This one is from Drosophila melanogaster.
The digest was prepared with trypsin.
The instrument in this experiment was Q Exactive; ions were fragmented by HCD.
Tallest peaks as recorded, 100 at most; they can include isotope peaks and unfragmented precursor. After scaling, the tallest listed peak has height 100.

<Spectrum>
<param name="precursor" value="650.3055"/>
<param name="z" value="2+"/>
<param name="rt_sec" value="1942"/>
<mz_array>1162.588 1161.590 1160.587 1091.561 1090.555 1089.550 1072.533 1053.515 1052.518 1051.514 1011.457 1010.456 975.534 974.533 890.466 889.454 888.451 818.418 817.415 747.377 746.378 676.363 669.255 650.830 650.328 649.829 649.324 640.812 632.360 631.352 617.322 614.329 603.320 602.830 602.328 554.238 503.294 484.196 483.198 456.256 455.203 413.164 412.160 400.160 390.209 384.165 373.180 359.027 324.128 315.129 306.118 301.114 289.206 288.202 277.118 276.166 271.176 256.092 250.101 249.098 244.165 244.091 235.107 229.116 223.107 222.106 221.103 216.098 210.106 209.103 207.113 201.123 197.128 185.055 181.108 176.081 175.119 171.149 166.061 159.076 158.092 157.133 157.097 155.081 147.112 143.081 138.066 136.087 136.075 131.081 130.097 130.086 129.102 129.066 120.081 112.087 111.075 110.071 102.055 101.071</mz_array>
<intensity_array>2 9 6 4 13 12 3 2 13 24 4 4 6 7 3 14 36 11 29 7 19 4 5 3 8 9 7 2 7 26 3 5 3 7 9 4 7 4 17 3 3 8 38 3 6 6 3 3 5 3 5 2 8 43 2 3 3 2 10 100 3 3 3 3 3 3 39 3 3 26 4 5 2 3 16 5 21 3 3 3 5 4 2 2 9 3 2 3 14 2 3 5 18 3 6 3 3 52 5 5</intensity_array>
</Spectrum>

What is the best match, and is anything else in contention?
1. [-17.0265]-QHYAADQINTR - 0.99

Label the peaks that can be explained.
101.071 is immonium Q, 110.071 is immonium H, 111.075 is immonium H M+1, 112.087 is immonium R-NH3, 136.075 is immonium Y, 143.081 is int. AA, 158.092 is y1-NH3, 175.119 is y1, 207.113 is int. YA-CO, 216.098 is int. NT, 221.103 is a2, 222.106 is a2 M+1, 235.107 is int. YA, 244.091 is int. DQ, 249.098 is b2, 250.101 is b2 M+1, 276.166 is y2, 315.129 is int. ADQ, 373.180 is y3-NH3, 384.165 is a3, 390.209 is y3, 412.160 is b3, 413.164 is b3 M+1, 455.203 is a4, 483.198 is b4, 503.294 is y4, 554.238 is b5, 614.329 is y5-NH3, 631.352 is y5, 632.360 is y5 M+1, 669.255 is b6, 746.378 is y6, 747.377 is y6 M+1, 817.415 is y7, 818.418 is y7 M+1, 888.451 is y8, 889.454 is y8 M+1, 1051.514 is y9, 1052.518 is y9 M+1, 1053.515 is y9 M+2

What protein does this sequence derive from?
Spectrin alpha chain (alpha-Spec, P13395), residues 645 to 655.

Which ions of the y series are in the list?
y1, y2, y3, y4, y5, y6, y7, y8 and y9.